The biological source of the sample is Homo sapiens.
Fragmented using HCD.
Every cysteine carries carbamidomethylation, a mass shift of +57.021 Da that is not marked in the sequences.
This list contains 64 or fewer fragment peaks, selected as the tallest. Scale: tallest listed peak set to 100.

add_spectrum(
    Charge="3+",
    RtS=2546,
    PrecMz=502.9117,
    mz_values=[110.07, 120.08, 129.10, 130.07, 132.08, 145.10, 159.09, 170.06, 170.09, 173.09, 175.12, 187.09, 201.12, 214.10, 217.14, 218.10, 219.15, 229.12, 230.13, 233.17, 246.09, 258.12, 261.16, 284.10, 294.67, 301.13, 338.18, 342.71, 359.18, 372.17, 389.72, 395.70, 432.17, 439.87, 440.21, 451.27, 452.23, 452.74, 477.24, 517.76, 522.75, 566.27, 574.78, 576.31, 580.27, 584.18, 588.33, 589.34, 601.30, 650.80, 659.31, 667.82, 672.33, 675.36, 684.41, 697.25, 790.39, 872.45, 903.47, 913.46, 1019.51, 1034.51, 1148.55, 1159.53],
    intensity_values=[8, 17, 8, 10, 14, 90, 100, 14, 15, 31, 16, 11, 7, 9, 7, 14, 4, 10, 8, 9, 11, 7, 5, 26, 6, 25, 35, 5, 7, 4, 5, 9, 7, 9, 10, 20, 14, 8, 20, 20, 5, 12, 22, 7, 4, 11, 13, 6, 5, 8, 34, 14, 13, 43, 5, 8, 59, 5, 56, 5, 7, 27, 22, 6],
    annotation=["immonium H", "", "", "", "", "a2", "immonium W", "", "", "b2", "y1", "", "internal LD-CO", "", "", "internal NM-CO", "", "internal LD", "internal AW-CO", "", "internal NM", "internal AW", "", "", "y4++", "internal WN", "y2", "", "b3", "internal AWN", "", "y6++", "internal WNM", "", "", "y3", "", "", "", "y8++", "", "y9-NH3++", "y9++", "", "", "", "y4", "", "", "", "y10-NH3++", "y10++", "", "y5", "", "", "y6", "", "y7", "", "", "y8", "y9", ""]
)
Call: TAWNMLDSHLYR
Confidence: near certain, 99%
Next best: none
Modifications: none
Chemical formula: C67H99N19O19S
Measured neutral mass: 1505.713 Da
Residues the ladder does not order: T1-A2